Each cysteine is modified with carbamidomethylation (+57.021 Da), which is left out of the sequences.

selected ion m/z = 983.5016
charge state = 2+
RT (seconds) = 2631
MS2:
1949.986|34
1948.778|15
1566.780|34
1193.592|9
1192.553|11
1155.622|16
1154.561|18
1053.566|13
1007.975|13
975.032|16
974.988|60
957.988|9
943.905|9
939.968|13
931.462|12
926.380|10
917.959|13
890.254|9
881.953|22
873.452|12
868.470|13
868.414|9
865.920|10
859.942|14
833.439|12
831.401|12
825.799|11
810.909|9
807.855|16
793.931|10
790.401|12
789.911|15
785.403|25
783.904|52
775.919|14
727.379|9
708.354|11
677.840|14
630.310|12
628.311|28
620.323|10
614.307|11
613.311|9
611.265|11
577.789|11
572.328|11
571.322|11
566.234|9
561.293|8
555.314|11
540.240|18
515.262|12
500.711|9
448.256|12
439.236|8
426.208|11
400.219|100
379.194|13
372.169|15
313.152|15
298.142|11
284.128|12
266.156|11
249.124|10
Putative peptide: DVTVRPWNWAINNPVNA
Confidence: 90%
Molecular formula: C89H132N26O25
Calculated monoisotopic mass: 1964.9857 Da
Precursor error: +1.5 ppm
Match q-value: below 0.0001
Protein: YCII-related domain-containing protein (BruAb1_1867, Q57B05)
Residues: 80-96
Protein's organism: Brucella abortus
Observed mass: 1964.989 Da
Fragment ions: 400.219 is y4, 974.988 is precursor-NH3²⁺, 783.904 is b13²⁺, 1566.780 is b13, 628.311 is y6, 881.953 is b15²⁺, 1154.561 is b9, 372.169 is NWA internal, 873.452 is b15-NH3²⁺, 571.322 is b5, 577.789 is b9²⁺, 298.142 is b3-H2O, 613.311 is b10²⁺

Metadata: The biological material was derived from Brucella abortus. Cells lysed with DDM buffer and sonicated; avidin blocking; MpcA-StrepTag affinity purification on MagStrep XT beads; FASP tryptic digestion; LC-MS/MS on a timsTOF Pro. Digestion: trypsin. The instrument in this experiment was timsTOF Pro.